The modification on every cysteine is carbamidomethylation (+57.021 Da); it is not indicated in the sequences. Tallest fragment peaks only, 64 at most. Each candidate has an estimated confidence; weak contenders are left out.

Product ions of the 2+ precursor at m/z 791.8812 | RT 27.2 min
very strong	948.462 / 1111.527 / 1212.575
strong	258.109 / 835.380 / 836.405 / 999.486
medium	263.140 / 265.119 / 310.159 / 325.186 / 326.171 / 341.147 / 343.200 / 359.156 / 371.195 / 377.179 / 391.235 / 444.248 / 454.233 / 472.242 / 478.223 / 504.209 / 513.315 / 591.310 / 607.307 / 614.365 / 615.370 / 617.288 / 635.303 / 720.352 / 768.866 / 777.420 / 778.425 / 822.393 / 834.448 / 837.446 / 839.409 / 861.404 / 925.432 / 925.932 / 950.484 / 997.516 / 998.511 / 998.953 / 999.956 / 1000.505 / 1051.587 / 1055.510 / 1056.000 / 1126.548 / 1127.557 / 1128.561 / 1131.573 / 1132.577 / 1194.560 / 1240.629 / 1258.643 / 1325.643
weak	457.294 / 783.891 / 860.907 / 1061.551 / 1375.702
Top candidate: GAEITYIDELTSDR
Certainty: near certain
Molecular formula: C67H107N17O27
Precursor error: -2.8 ppm
Share of listed intensity explained: 52%
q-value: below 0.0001
Measured neutral mass: 1581.748 Da
Residues the ladder does not order: G1-E3, S12-R14
Ion assignments: 1212.575 -> y10, 1111.527 -> y9, 948.462 -> y8, 258.109 -> b3, 835.380 -> y7, 720.352 -> y6, 478.223 -> y4, 472.242 -> b5, 591.310 -> y5, 617.288 -> b6-H2O, 371.195 -> b4, 635.303 -> b6, 377.179 -> y3, 343.200 -> a4, 265.119 -> internal TY, 607.307 -> a6, 444.248 -> a5, 454.233 -> b5-H2O, 1194.560 -> y10-H2O
Looks chimeric with: TKGTGVISAEDAIEYGYTGPALR, charge 3, m/z 790.40; its peaks: 513.315 -> y5, 614.365 -> y6, 834.448 -> y8, 997.516 -> y9, 1126.548 -> y10

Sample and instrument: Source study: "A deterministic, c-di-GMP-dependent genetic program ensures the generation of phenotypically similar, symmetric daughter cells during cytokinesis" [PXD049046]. Sample origin: Myxococcus xanthus. Experimental condition: material: cells; treatment: biotin 100 µM and cephalexin 35 µg/ml; time: 4 h; medium: 1% CTT liquid medium; extract: streptavidin enrichment of biotinylated proteins, on-bead tryptic digest. Protease used: trypsin. MS2 spectra: HCD, acquired on Orbitrap Exploris 480.